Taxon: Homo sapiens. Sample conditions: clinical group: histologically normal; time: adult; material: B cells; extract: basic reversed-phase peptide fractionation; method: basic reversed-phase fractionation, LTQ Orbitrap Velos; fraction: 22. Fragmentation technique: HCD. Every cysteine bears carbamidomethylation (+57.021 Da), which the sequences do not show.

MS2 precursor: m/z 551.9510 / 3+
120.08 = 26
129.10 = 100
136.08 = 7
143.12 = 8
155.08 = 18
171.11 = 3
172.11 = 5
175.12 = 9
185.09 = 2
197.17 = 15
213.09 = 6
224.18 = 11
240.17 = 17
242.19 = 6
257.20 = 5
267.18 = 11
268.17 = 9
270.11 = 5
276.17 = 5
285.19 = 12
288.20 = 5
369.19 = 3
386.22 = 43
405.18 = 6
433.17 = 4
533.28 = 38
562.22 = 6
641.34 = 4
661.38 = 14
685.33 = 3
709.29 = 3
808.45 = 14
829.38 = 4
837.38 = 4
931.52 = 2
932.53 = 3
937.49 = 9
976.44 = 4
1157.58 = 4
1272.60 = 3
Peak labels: 175.12: y1 +R, 386.22: y3 +PN, 533.28: y4 +F, 661.38: y5 +K, 808.45: y6 +F, 937.49: y7 +E, 1157.58: y9 +GY, 1272.60: y10 +D, 685.33: y11++ +P, 172.11: b1 +[Carbamyl]-K, 285.19: b2 +L, 369.19: y3-NH3, 267.18: b2-H2O, 268.17: b2-NH3, 829.38: b7-NH3, 976.44: b8-NH3, 257.20: a2, 185.09: PD-CO internal, 213.09: PD internal, 270.11: PDG internal, 276.17: FK internal, 433.17: PDGY internal, 562.22: PDGYE internal, 709.29: PDGYEF internal, 120.08: imm F, 136.08: imm Y
Possible sequences:
1) [Carbamyl]-KLPDGYEFKFPNR: firm, 99%
Modifications: carbamylation on the N-terminus | Formula: C77H112N20O21 | Calculated monoisotopic mass: 1652.8311 Da | Precursor mass error: +0.0 ppm | Backbone bonds with an ion: 10 of 12 | Precursor neutral mass: 1652.831 Da